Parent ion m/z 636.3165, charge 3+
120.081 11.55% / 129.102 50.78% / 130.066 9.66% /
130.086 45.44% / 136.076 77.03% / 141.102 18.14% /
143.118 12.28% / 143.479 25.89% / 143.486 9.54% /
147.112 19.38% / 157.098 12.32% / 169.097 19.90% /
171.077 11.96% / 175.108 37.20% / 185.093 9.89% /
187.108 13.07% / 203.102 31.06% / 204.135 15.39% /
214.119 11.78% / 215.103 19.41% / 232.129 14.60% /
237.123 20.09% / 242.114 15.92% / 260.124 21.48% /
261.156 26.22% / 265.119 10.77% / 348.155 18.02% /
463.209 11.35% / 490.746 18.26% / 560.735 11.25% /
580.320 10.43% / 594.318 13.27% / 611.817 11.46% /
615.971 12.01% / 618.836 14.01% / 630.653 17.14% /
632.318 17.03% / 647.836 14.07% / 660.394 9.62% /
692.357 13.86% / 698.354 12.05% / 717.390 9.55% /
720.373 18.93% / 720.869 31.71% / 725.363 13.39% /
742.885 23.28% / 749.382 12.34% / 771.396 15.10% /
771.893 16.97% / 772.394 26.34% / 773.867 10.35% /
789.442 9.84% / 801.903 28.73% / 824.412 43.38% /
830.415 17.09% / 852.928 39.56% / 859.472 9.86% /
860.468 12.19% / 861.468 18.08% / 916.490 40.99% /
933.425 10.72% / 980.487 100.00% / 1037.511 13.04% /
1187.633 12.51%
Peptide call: no confident match
Observed mass: 1905.928 Da

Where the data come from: For digestion, trypsin was used. Source instrument: Orbitrap Ascend.